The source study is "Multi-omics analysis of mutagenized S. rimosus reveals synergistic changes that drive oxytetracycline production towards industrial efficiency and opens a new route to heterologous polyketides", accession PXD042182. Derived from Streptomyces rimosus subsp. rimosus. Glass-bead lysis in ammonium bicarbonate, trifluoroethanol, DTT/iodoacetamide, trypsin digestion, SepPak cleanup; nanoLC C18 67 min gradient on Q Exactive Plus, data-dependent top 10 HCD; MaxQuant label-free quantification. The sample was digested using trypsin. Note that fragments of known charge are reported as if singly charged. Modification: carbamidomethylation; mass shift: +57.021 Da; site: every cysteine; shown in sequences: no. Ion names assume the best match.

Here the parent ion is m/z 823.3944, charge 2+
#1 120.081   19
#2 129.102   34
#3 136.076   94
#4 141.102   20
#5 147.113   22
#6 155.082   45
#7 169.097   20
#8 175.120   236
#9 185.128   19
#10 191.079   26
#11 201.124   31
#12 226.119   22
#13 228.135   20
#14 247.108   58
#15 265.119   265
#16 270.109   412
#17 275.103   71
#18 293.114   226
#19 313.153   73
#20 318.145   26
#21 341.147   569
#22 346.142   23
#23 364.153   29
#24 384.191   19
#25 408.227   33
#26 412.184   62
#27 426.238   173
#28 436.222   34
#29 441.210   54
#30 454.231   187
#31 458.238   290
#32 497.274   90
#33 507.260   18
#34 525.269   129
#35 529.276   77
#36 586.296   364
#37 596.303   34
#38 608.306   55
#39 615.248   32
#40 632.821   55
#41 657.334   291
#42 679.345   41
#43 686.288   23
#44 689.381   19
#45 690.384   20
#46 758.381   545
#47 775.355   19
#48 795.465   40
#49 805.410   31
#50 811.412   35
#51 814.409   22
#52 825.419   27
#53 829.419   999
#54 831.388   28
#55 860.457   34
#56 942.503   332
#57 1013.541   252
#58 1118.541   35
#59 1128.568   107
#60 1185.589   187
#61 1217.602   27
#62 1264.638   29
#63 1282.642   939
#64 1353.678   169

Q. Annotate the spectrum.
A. imm(Y) = 136.076, int. AP-CO = 141.102, int. PG = 155.082, int. AP = 169.097, y1 = 175.120, int. AI = 185.128, int. APG = 226.119, a2 = 265.119, int. PGD = 270.109, b2-H2O = 275.103, b2 = 293.114, int. APGD = 341.147, b3-H2O = 346.142, b3 = 364.153, y4-NH3 = 441.210, int. PGDAI = 454.231, y4 = 458.238, int. PGDAIA = 525.269, y5 = 529.276, y6 = 586.296, b6-H2O = 615.248, y14-H2O^2 = 632.821, y7 = 657.334, y8 = 758.381, y9-H2O = 811.412, y9 = 829.419, y10 = 942.503, y11 = 1013.541, y12 = 1128.568, y13 = 1185.589, y14-H2O = 1264.638, y14 = 1282.642, y15 = 1353.678

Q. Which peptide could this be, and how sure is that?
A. EYAPGDAIATAGAPADR
Confidence: confident

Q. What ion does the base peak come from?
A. The peak at m/z 829.419 is assigned to y9, which represents the last 9 residues (ATAGAPADR), charge 1+.

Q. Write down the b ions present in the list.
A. b2 and b3.

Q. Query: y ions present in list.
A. y1, y4, y5, y6, y7, y8, y9, y10, y11, y12, y13, y14 and y15.